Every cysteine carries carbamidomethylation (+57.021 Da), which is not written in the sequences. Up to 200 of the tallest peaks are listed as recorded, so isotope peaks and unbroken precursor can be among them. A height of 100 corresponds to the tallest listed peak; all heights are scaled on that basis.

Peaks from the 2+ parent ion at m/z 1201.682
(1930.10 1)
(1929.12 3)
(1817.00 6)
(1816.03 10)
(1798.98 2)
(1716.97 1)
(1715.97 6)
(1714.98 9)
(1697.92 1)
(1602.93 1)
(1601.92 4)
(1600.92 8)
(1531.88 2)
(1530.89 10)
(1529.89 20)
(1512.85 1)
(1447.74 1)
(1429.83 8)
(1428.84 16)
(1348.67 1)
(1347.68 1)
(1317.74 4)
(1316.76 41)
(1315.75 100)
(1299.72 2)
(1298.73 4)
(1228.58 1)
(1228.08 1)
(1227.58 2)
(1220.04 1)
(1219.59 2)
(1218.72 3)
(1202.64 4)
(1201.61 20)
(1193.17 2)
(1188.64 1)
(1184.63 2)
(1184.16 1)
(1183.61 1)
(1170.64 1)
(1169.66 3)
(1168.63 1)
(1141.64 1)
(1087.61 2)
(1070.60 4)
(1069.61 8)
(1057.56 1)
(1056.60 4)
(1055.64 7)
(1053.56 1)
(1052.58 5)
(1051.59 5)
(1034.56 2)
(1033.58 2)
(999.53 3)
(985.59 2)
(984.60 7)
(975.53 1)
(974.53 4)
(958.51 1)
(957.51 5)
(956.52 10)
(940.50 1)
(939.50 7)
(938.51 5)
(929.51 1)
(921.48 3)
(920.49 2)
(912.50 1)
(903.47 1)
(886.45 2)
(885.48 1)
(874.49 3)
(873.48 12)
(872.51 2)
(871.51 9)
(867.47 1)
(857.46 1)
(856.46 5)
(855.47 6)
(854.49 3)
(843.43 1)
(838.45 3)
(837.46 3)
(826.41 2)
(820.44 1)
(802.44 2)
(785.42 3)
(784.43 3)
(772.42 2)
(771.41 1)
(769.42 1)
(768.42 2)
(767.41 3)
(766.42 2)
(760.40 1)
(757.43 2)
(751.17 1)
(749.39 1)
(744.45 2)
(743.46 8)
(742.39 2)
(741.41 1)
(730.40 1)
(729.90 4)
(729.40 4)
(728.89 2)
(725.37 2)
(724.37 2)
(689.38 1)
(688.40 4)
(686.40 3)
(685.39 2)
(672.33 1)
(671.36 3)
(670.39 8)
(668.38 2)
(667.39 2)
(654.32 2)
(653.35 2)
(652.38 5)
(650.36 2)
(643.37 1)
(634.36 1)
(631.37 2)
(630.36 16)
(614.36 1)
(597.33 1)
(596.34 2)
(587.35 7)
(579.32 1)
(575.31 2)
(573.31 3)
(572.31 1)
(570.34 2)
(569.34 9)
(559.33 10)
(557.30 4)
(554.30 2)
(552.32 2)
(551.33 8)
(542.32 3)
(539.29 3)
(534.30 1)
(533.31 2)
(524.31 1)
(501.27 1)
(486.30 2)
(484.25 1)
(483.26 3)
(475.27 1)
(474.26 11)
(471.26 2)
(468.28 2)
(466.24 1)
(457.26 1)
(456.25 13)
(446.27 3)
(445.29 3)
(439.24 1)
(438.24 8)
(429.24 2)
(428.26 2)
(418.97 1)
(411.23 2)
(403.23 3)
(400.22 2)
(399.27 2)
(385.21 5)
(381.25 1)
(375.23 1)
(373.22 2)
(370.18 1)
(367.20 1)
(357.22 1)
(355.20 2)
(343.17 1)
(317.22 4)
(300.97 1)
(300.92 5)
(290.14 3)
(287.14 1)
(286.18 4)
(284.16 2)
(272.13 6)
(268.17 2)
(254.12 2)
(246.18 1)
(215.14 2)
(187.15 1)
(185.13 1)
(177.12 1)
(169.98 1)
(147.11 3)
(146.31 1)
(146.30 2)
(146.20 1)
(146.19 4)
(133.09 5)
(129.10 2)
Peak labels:
y1-H2O: 129.10
y1: 147.11
internal LA: 185.13
internal TL-CO: 187.15
internal TL: 215.14
internal TLA-H2O: 268.17
b3-H2O: 272.13
internal TLA: 286.18
internal TNA: 287.14
b3: 290.14
y3: 317.22
internal STLA: 373.22
a4: 375.23
b4-H2O: 385.21
internal TLAL: 399.27
internal ALTN: 400.22
b4: 403.23
y4-NH3: 428.26
y4: 445.29
a5: 446.27
b5-H2O: 456.25
b5-H2O 13C: 457.26
b5: 474.26
b5 13C: 475.27
y5: 559.33
b6-H2O: 569.34
b6-H2O 13C: 570.34
internal PYALQ: 573.31
b6: 587.35
y6: 630.36
y6 13C: 631.37
b7-H2O: 670.39
internal PYALQI: 686.40
b7: 688.40
y7: 743.46
b8-H2O: 784.43
b8: 802.44
y8-NH3: 854.49
b9-H2O: 855.47
y8: 871.51
y8 13C: 872.51
b9: 873.48
b9 13C: 874.49
b10-H2O: 956.52
b10-H2O 13C: 957.51
b10: 974.53
b10 13C: 975.53
y9: 984.60
y10: 1055.64
b11-H2O: 1069.61
b11: 1087.61
precursor-NH3++: 1193.17
y12-NH3: 1298.73
y12: 1315.75
y12 13C: 1316.76
y13: 1428.84
y13 13C: 1429.83
y14-NH3: 1512.85
y14: 1529.89
y14 13C: 1530.89
y15: 1600.92
y15 13C: 1601.92
y15 13C2: 1602.93
y16: 1714.98
y16 13C: 1715.97
y16 13C2: 1716.97
y17-NH3: 1798.98
y17: 1816.03
y18: 1929.12
Best candidate: TSTLALTNATLPYALQIANQGIK
Probability correct: 0.99
Modifications: none | Share of listed intensity explained: 62% | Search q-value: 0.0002 | Source protein: Alanine dehydrogenase (ald, A0AAW8RA40) | Location: 308-330 | Species: Carnobacterium divergens | Residues the ladder does not order: T1-T3, P12-Y13, G21-I22

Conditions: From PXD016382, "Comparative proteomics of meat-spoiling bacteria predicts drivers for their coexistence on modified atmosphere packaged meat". Sample details: material: bacterial cells; medium: meat simulation medium; time: exponential growth phase. Digestion enzyme: trypsin. The fragmentation method was HCD, and the measurements were made on Q Exactive HF-X.